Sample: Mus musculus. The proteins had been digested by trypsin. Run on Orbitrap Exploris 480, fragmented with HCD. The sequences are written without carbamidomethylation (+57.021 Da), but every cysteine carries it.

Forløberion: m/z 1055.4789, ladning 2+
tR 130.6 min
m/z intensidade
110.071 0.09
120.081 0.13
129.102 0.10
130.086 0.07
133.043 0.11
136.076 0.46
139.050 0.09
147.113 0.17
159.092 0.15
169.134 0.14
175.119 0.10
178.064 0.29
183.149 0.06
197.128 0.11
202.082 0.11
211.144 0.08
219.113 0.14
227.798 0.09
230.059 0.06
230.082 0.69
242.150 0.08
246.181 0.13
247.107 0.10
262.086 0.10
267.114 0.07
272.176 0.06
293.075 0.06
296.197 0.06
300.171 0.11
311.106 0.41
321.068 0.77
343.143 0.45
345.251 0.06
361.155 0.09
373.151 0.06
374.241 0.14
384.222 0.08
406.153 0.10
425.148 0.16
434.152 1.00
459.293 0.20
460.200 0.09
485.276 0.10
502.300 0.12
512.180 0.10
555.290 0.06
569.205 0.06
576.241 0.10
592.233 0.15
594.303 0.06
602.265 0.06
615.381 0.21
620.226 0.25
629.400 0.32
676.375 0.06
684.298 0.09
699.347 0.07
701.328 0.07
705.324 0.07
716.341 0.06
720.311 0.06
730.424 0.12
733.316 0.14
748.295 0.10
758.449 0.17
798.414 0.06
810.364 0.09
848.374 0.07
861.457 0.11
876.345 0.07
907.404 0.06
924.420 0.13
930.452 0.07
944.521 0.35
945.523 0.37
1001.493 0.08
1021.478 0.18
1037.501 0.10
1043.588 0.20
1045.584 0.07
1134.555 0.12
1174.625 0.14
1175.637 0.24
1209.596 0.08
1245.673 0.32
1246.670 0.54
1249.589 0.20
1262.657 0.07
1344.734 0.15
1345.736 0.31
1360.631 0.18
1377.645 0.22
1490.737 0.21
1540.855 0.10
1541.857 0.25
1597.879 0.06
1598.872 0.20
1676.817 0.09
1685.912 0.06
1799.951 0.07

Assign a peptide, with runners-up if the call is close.
  CCLWIQDLCMDLQNLK - 99%

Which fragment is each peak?
129.10: y1-H2O, 130.09: y1-NH3, 133.04: a1, 147.11: y1, 159.09: imm(W), 293.08: a2, 321.07: b2, 374.24: y3, 406.15: a3, 434.15: b3, 460.20: int. CLW, 485.28: y4-NH3, 502.30: y4, 592.23: a4, 615.38: y5, 620.23: b4, 705.32: a5, 733.32: b5, 861.46: y7, 1021.48: y8, 1134.56: y9, 1249.59: y10, 1360.63: y11-NH3, 1377.65: y11, 1490.74: y12, 1676.82: y13
Likely interfering peptide: YM(+15.99)NSGPVVAMVWEGLNVVK/2 at m/z 1055.03, with 246.18: y2, 311.11: b2, 345.25: y3, 425.15: b3, 459.29: y4, 512.18: b4, 569.21: b5, 629.40: y6, 944.52: y8, 1043.59: y9, 1174.63: y10, 1245.67: y11, 1344.73: y12, 1540.86: y14, 1597.88: y15